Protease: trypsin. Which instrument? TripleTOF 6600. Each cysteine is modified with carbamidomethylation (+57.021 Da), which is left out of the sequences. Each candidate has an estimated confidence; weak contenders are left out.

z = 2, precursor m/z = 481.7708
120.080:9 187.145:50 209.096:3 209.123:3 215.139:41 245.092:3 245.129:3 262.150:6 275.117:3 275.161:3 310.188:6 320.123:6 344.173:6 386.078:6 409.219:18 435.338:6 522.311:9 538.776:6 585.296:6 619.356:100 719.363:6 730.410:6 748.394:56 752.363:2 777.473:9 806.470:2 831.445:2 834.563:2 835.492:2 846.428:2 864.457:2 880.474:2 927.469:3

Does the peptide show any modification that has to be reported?
None to report.

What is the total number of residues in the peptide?
8 residues in total.

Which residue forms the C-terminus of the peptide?
R, that is, arginine.

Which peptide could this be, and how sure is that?
TLEPLFSR
Conf.: 0.99

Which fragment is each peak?
120.080,imm F
187.145,a2
215.139,b2
245.129,y2-NH3
262.150,y2
409.219,y3
522.311,y4
619.356,y5
748.394,y6

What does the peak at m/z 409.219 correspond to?
For m/z 409.219, the assignment is y3: the last 3 residues (FSR), charge 1+.

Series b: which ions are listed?
b2.